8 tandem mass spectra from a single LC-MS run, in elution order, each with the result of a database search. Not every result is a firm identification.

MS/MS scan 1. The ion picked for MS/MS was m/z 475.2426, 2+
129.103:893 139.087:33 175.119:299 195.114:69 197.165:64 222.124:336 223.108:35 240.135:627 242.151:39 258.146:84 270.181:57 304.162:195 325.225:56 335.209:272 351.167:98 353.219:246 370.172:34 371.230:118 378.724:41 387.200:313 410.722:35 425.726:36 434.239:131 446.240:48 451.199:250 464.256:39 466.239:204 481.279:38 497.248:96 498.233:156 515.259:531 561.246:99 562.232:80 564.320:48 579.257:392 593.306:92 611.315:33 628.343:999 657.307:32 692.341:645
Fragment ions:
175.119 y1
240.135 b2-18
242.151 internal LQ
258.146 b2
304.162 y2
353.219 b3-18
371.230 b3
378.724 y6-64^2+
387.200 y3-64
410.722 y6^2+
451.199 y3
466.239 parent-18^2+
481.279 b4-18
515.259 y4-64
561.246 y4-18
562.232 y4-17
579.257 y4
628.343 y5-64
692.341 y5
Candidate: EKLQM(+15.99)ER, firm, 99%
Organism: Homo sapiens; Precursor neutral mass: 948.471 Da; Order not fixed by the main ion series: none

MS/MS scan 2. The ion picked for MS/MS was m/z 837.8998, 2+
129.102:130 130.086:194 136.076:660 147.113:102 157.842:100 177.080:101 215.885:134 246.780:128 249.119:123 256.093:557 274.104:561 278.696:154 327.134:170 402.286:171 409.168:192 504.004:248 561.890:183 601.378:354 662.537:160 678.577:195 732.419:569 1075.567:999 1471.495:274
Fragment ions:
136.076 imm Y
Candidate: (+43.01)-AANHYSQQMAQQVR, tentative, 60%
Precursor neutral mass: 1673.785 Da

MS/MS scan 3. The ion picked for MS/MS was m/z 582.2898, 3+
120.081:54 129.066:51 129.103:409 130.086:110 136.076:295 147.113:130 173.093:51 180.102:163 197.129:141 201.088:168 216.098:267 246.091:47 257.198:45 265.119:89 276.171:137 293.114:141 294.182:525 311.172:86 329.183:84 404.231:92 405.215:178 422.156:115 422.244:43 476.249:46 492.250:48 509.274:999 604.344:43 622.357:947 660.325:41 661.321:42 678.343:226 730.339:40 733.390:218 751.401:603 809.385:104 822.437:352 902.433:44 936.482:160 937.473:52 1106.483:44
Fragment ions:
120.081 imm F
129.103 b2^2+
130.086 y1-17
136.076 imm Y
147.113 y1
173.093 internal AE-28
201.088 internal AE
216.098 internal SQ
246.091 internal MN
257.198 b2
265.119 internal YE-28
276.171 y2-18
293.114 internal YE
294.182 y2
311.172 internal ISQ-18
329.183 internal ISQ
404.231 y3-18
405.215 y3-17
422.156 internal YEE
422.244 y3
476.249 internal ISQF
492.250 y4-17
509.274 y4
604.344 y5-18
622.357 y5
661.321 b5-17
678.343 b5
733.390 y6-18
751.401 y6
809.385 b6
822.437 y7
936.482 y8
1106.483 b9-17
Candidate: KKYEEMNAEISQFK, firm, 99%
Organism: Homo sapiens; Precursor neutral mass: 1743.848 Da; Order not fixed by the main ion series: Y3-E5

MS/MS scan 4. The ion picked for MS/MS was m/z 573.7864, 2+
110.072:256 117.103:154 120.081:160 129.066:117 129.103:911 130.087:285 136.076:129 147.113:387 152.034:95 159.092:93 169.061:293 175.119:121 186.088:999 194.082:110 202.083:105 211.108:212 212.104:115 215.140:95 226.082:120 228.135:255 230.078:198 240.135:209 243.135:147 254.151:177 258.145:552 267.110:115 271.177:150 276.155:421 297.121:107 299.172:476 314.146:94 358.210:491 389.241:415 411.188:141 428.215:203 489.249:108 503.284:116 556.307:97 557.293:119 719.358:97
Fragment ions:
129.103 y1-18
130.087 y1-17
147.113 y1
169.061 b2-17
186.088 b2
297.121 b3-18
358.210 y3
411.188 b4-17
428.215 b4
489.249 y4
719.358 y6
Candidate: GQQ(+0.98)LVMMPNK, firm, 98%
Precursor neutral mass: 1145.558 Da; Order not fixed by the main ion series: G1-Q2, Q3-L4, V5-M6, P8-N9

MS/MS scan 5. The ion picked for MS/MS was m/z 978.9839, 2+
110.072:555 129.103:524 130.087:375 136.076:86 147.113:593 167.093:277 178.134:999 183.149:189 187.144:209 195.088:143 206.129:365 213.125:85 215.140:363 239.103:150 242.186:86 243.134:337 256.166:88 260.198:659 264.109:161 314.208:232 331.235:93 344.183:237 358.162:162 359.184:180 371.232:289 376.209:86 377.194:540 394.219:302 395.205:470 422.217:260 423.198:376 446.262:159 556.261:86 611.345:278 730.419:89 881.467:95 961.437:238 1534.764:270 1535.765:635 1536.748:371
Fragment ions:
110.072 imm H
129.103 y1-18
130.087 y1-17
136.076 imm Y
147.113 y1
242.186 y2-18
260.198 y2
314.208 y3-17
331.235 y3
344.183 internal ITE
358.162 internal LEN(+0.98)
394.219 a4
422.217 b4
446.262 y4
556.261 internal PITED
1535.765 y13
Candidate: LNGHPITEDEYLEN(+0.98)ALK, tentative, 50%; LN(+0.98)GHPITEDEYLENALK, speculative, 25%; LDGHPITEDEYLENALK, speculative, 15%
Precursor neutral mass: 1955.953 Da

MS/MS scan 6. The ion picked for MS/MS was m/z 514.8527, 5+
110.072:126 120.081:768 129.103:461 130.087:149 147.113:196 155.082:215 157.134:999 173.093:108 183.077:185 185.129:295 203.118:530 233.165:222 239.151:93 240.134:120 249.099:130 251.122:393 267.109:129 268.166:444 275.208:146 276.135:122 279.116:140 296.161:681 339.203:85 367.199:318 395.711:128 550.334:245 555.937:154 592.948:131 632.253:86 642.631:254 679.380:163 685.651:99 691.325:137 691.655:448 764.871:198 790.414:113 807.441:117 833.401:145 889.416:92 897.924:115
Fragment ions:
110.072 imm H
120.081 imm F
129.103 y1-18
130.087 y1-17
147.113 y1
157.134 internal AI-28
173.093 a2
183.077 b2-18
185.129 internal AI
249.099 internal EH-18
251.122 internal FM-28
267.109 internal EH
275.208 y2
276.135 internal FQ
279.116 internal FM
296.161 b3-18
367.199 b4-18
395.711 y6-17^2+
550.334 y4
555.937 y13^3+
642.631 y15^3+
679.380 y5
691.655 y16^3+
764.871 y12^2+
790.414 y6-17
807.441 y6
833.401 y13^2+
889.416 y14-17^2+
897.924 y14^2+
Candidate: EAIAIFMEHSFKDEN(+0.98)QEFQKK, good, 90%; EAIAIFMEHSFKDENQ(+0.98)EFQKK, speculative, 5%
Too few site-determining ions to place the modification firmly.
Organism: Homo sapiens; Precursor neutral mass: 2569.227 Da; Order not fixed by the main ion series: E1-I5, S10-N15, F18-Q19

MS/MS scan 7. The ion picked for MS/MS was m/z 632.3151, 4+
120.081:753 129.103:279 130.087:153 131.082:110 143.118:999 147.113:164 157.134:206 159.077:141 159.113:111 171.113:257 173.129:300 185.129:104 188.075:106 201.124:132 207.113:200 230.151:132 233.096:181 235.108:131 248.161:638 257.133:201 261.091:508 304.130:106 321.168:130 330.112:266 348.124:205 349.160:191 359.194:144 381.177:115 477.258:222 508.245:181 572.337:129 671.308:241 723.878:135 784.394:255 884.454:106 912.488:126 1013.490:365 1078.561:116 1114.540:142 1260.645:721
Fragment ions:
120.081 imm F
129.103 y1-18
130.087 y1-17
131.082 internal SA-28
143.118 a2
147.113 y1
159.077 internal SA
171.113 b2
173.129 internal SI-28
201.124 internal SI
207.113 internal SF-28
230.151 y2-18
233.096 internal ME-28
235.108 internal SF
248.161 y2
261.091 internal ME
330.112 internal MES-18
348.124 internal MES
349.160 internal PGGH
359.194 y3-18
477.258 internal PGGHK
508.245 y4
671.308 y5
723.878 y13^2+
784.394 y6
912.488 y7
1260.645 y11
Candidate: GLMESISAGSFSVPGGHKLYMETK, good, 90%
Organism: Homo sapiens; Precursor neutral mass: 2525.231 Da; Order not fixed by the main ion series: G1-L2, M3-F11, S12-V13, P14-H17, M21-E22

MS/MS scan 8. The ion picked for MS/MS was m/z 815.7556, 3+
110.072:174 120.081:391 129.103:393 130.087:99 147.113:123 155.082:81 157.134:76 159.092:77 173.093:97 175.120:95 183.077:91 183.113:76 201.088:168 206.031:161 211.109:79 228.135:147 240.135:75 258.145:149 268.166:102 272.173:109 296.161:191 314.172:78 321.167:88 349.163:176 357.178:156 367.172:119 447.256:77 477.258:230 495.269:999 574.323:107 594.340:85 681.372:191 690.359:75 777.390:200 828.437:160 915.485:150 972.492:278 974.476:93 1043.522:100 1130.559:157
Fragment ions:
110.072 imm H
120.081 imm F
129.103 y1-18
130.087 y1-17
147.113 y1
155.082 internal PG
211.109 b2-17
228.135 b2
349.163 internal PGGH
357.178 b3
495.269 y5
594.340 y6
681.372 y7
828.437 y8
972.492 y10
1043.522 y11
1130.559 y12
Candidate: LNELSKGLMESISAGSFSVPGGHK, good, 90%
Organism: Homo sapiens; Precursor neutral mass: 2444.245 Da; Order not fixed by the main ion series: L1-N2, L4-I12, G15-S16, P20-H23

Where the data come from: Species of origin: Homo sapiens. Proteins were proteolysed with trypsin. Method used for fragmentation: HCD.